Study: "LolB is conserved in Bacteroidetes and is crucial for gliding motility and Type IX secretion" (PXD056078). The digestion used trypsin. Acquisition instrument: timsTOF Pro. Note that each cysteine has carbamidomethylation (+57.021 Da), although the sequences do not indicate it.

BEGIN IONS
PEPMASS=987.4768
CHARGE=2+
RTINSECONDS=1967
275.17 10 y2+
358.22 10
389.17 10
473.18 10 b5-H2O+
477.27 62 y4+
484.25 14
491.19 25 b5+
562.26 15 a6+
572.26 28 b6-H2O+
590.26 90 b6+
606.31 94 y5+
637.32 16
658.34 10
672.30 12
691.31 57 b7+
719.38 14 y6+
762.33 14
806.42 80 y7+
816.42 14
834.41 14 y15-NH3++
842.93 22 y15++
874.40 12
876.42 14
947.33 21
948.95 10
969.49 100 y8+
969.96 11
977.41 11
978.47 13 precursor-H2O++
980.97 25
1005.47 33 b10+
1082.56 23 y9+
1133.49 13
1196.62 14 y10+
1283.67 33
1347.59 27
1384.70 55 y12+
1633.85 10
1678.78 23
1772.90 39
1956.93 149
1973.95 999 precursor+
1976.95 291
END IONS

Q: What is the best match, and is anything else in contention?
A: MASSNVTSNIYSIETTQK - 99%

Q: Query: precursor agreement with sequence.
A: Referenced to the computed m/z of 987.4779, the error is -1.1 ppm.

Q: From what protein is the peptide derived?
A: Lipopolysaccharide export system permease protein (SAMN05444388_106154, A0A1M5Q3Q0), residues 336 to 353.

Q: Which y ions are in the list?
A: y2, y4, y5, y6, y7, y8, y9, y10, y12 and y15.

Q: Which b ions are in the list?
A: b5, b6, b7 and b10.